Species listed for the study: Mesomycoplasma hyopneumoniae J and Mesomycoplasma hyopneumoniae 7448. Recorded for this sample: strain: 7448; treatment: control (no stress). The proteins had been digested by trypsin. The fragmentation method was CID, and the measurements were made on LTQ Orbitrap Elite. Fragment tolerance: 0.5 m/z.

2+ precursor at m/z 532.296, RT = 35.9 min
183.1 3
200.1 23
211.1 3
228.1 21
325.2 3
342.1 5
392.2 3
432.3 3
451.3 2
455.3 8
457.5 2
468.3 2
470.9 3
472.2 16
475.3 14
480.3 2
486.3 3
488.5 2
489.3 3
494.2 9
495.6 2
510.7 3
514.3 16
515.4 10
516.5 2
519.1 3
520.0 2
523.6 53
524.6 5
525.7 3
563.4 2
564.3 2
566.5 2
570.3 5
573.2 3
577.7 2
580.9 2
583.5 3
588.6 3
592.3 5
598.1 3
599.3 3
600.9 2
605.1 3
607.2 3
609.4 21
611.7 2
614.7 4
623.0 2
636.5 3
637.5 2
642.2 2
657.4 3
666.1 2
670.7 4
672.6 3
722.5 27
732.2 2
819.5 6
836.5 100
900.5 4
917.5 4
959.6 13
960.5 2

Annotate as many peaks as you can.
a(2) 200.1 | b(2)-NH3 211.1 | b(2) 228.1 | b(3)-NH3 325.2 | b(4) 455.3 | y(8)^2 475.3 | y(4) 494.2 | p-H2O^2 523.6 | b(5) 570.3 | y(5)-NH3 592.3 | y(5) 609.4 | b(6) 657.4 | y(6) 722.5 | y(7)-NH3 819.5 | y(7) 836.5 | b(8)-NH3 900.5 | b(8) 917.5

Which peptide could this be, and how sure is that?
1. NLNLDSFIK (confident, 99%)

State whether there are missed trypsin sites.
Missed cleavages: none.